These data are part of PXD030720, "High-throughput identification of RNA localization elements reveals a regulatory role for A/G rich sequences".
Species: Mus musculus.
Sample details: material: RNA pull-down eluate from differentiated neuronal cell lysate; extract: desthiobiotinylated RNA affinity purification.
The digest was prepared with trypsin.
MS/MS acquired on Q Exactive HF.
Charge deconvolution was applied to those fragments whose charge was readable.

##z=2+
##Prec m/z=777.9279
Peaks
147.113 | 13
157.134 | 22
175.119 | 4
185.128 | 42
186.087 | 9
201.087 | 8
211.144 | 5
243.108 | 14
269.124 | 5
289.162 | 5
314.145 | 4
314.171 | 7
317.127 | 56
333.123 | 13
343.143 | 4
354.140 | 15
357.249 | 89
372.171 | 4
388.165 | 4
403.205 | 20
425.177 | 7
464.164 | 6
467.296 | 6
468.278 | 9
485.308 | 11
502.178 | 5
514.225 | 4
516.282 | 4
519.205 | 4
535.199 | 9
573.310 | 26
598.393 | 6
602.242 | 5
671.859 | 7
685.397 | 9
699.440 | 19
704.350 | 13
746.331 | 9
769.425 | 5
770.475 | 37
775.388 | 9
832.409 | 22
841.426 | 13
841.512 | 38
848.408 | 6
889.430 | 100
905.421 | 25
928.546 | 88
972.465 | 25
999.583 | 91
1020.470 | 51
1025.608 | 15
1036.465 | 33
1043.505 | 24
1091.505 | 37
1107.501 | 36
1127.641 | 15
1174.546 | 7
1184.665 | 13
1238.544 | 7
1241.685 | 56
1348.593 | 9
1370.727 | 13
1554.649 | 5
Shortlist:
* LAEGGQASAATLQPLK [99%]
Modifications: none
Precursor error: -0.0 ppm
Bonds covered: 13 of 15
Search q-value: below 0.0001
Taxon: Mus musculus
Neutral mass: 1553.841 Da
Order not fixed by the main ion series: L1-A2, P14-L15
Peak identities: 999.58 (y10); 357.25 (y3); 928.55 (y9); 1241.69 (y13); 185.13 (b2); 841.51 (y8); 770.48 (y7); 157.13 (a2); 699.44 (y6); 1127.64 (y11); 243.11 (int. GGQ); 147.11 (y1); 1370.73 (y14); 1184.67 (y12); 485.31 (y4); 186.09 (int. GQ); 468.28 (y4-NH3); 201.09 (int. AE); 314.17 (b3); 467.30 (y4-H2O); 598.39 (y5); 211.14 (int. PL); 314.15 (int. GGQA)